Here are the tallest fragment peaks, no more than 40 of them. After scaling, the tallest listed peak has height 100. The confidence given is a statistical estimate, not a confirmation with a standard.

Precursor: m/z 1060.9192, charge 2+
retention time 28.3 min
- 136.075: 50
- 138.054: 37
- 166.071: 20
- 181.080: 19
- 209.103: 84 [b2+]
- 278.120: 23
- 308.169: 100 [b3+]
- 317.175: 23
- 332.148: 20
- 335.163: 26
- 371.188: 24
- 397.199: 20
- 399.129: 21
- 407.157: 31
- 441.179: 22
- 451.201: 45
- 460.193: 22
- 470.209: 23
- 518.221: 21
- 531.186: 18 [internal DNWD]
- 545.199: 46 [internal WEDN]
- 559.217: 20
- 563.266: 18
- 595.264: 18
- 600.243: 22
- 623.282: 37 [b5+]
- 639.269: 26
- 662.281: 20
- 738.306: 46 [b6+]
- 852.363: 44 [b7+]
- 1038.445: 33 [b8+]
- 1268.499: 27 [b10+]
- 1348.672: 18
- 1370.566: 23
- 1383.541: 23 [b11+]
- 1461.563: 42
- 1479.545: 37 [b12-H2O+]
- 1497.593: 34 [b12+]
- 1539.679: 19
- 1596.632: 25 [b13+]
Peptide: AHVWEDNWDDDNVEDDF
Est. probability: 0.99
Elemental formula: C92H117N23O36; Error: +9.8 ppm; Intensity explained: 45%; Bond coverage: 10 of 16; Protein: 26S proteasome complex subunit SEM1 (SEM1, P60896); Organism: Homo sapiens; Order not fixed by the main ion series: A1-H2, W4-E5, E14-F17

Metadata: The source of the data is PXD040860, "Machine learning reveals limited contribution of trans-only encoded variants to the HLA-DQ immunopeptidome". Organism(s): Homo sapiens. The sample: run type: fraction series; strain: IHW09061; material: HLA-homozygous B lymphoblastoid cells; medium: RPMI with 15% fetal bovine serum and sodium pyruvate; extract: HLA-DQ-bound peptides (SPVL3 antibody affinity eluate); fraction: RP-HPLC fraction 23. These are peptides measured without any protease digest. The instrument in this experiment was TripleTOF 5600.